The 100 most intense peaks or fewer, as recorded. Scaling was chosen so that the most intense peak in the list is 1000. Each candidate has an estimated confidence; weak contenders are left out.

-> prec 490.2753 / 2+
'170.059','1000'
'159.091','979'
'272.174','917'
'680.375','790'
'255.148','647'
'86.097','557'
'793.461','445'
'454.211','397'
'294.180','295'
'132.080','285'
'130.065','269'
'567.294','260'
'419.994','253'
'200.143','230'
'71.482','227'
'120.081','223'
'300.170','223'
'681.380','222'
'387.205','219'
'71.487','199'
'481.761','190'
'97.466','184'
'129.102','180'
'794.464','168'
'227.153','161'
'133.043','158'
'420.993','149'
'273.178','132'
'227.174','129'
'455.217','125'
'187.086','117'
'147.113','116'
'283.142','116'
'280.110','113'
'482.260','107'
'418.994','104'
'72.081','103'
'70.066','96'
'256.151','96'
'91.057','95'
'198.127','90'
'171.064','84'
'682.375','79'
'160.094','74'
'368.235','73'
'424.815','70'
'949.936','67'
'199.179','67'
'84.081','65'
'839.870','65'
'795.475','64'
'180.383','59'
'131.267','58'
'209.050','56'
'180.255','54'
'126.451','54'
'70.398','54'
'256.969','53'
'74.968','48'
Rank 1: WLLLC[Carbamidomethyl]FK
Match confidence: 99%
Formula: C49H74N10O9S | Monoisotopic mass: 978.5361 Da | Precursor mass error: -0.0 ppm | Explained intensity: 57% | Backbone bonds with an ion: 6 of 6 | Stretches of unproven order: none
What each peak is: 147.113 -> y1 | 294.180 -> y2 | 454.211 -> y3 | 567.294 -> y4 | 680.375 -> y5 | 793.461 -> y6 | 300.170 -> b2 | 129.102 -> y1-H2O | 272.174 -> a2 | 481.761 -> precursor-NH3^2 | 199.179 -> int LL-CO | 227.174 -> int LL | 387.205 -> int LLC[Carbamidomethyl] | 84.081 -> immonium K-NH3 | 86.097 -> immonium L/I | 120.081 -> immonium F | 133.043 -> immonium C(cam) | 159.091 -> immonium W | 160.094 -> immonium W+i | 273.178 -> a2+i | 455.217 -> y3+i | 482.260 -> precursor-NH3^2+i | 681.380 -> y5+i | 682.375 -> y5+2i | 794.464 -> y6+i | 795.475 -> y6+2i

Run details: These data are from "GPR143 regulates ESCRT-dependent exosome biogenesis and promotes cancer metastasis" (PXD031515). Organism(s): Homo sapiens. MS used: Q Exactive.